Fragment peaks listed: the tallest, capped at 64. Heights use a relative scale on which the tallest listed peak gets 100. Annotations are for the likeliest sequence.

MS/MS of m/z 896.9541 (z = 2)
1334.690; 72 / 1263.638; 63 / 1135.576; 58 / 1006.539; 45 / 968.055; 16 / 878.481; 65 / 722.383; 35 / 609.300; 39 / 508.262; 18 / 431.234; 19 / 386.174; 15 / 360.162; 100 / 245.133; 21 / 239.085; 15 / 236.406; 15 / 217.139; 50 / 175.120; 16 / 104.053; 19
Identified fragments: 104.05: imm. M, 175.12: y1, 217.14: a2, 245.13: b2, 360.16: b3, 431.23: y8-17^2, 609.30: y5, 722.38: y6, 878.48: y8, 1006.54: y9, 1135.58: y10, 1263.64: y11, 1334.69: y12
ID: MIDVAQEQGVITAFDR
Confidence: 99%
Modified residues: none
Elemental formula: C77H125N21O26S
Precursor error: +6.2 ppm
Backbone bonds with an ion: 10 of 15

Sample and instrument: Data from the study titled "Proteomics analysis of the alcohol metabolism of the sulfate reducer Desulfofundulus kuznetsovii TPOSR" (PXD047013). Origin (species): Desulfofundulus sp. TPOSR. Recorded for this sample: strain: TPOSR (DSM 110707); genome: GCF_011393055.1; material: cells; treatment: lactate (20 mM) as electron donor; time: mid-exponential phase. The protease used was trypsin. Instrument: Orbitrap Exploris 480; fragmentation: HCD.